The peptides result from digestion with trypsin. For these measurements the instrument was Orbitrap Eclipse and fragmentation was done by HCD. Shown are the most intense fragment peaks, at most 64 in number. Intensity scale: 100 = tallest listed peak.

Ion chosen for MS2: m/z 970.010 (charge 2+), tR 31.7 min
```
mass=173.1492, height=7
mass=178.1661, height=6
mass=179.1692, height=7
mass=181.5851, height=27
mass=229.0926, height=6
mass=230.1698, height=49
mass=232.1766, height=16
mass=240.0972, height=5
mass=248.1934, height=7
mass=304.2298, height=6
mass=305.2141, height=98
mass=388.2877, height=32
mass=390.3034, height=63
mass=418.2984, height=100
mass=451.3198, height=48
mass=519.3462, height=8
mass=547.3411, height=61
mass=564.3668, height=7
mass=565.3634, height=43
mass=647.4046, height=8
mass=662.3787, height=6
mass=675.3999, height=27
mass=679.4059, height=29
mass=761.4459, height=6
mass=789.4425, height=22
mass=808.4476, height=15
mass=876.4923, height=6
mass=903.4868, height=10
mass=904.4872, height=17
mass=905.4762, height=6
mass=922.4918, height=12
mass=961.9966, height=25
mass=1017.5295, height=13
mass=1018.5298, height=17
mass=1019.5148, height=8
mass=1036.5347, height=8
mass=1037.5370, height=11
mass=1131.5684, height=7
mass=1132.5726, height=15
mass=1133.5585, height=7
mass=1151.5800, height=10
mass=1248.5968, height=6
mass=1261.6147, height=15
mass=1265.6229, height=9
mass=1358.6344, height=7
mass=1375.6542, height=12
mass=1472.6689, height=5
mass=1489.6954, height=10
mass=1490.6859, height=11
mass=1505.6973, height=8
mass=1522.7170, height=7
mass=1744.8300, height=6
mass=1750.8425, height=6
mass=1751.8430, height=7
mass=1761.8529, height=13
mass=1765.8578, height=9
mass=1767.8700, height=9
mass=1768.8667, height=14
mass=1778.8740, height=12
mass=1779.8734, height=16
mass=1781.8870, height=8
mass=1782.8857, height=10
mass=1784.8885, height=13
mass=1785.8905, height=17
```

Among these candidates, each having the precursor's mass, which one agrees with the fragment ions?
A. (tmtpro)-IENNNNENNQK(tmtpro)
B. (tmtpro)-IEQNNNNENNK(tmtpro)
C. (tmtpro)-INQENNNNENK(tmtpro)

(tmtpro)-IEQNNNNENNK(tmtpro), option B. The b and y ions that match come to 4 for A, 13 for B and 10 for C.

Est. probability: 0.99
Assigned peaks: 229.0926 (int(NN)); 305.2141 (cleaved tag); 390.3034 (a1); 418.2984 (b1); 451.3198 (y1); 519.3462 (a2); 547.3411 (b2); 565.3634 (y2); 647.4046 (a3); 662.3787 (y3-NH3); 675.3999 (b3); 679.4059 (y3); 761.4459 (a4); 789.4425 (b4); 808.4476 (y4); 903.4868 (b5); 904.4872 (y5-H2O); 922.4918 (y5); 1017.5295 (b6); 1018.5298 (y6-H2O); 1019.5148 (y6-NH3); 1036.5347 (y6); 1131.5684 (b7); 1132.5726 (y7-H2O); 1133.5585 (y7-NH3); 1375.6542 (y9-NH3)